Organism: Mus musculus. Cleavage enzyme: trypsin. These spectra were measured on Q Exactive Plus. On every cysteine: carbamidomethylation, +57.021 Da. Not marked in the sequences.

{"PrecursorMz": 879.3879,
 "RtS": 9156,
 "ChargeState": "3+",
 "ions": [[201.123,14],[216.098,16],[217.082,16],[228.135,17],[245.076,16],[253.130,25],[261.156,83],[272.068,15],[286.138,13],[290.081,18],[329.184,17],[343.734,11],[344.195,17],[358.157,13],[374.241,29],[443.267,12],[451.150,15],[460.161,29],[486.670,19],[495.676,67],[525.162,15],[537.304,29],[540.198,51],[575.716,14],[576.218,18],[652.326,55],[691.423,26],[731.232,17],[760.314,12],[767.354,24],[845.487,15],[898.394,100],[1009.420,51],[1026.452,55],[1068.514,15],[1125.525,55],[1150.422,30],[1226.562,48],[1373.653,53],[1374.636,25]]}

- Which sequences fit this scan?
  ECSQDESTAAAIFTVQMDDYLGGK (99%)

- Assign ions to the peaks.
  898.394 y8 | 261.156 y3 | 1026.452 y9 | 652.326 y6 | 1125.525 y10 | 1373.653 y12 | 1009.420 y9-NH3 | 1226.562 y11 | 1150.422 b11 | 537.304 y5 | 374.241 y4 | 767.354 y7 | 290.081 b2 | 731.232 b6-H2O | 329.184 internal TVQ | 228.135 internal VQ | 245.076 internal DE | 217.082 internal ES | 216.098 internal SQ | 525.162 internal MDDY | 272.068 b2-H2O | 201.123 internal TV

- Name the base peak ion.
  m/z 898.394 is labelled y8, which refers to the last 8 residues (MDDYLGGK), charge 1+.

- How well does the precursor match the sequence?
  Theoretical m/z 879.3879; mass error 0.0 ppm.

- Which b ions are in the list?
  b2 and b11.

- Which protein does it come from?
  Scinderin (Scin, Q60604), residues 69 to 92.